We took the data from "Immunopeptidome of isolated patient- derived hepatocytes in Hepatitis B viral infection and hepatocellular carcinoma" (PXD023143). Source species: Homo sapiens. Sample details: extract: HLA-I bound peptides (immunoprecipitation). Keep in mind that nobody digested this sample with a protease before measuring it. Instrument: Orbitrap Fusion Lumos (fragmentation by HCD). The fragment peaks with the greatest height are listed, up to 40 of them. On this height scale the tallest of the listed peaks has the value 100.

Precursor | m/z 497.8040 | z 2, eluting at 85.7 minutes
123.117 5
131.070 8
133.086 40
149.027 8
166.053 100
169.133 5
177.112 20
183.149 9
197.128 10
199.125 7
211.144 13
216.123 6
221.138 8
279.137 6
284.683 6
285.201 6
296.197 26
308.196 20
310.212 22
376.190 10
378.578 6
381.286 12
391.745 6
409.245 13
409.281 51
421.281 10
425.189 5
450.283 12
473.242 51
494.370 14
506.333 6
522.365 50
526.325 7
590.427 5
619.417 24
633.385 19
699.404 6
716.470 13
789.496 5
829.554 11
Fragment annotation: [(166.053, "y1"), (169.133, "int PV-CO"), (183.149, "a2"), (197.128, "int PV"), (211.144, "b2"), (279.137, "y2"), (296.197, "int PVV"), (308.196, "int LPP"), (310.212, "b3"), (376.190, "y3"), (381.286, "a4"), (409.245, "y4-CH4SO"), (409.281, "b4"), (421.281, "int LPPI"), (473.242, "y4"), (494.370, "a5"), (506.333, "int PVVLP"), (522.365, "b5"), (619.417, "b6"), (716.470, "b7"), (829.554, "b8")]
ID: LPVVLPPIM[Oxidation]
Estimated confidence: 0.98
Not ruled out: none
Modified residues: oxidation on M9
Molecular formula: C48H83N9O11S
Monoisotopic mass: 993.5933 Da
Matched intensity: 72%
Backbone bonds with an ion: 7 of 8
Organism: Homo sapiens
Order not fixed by the main ion series: L1-P2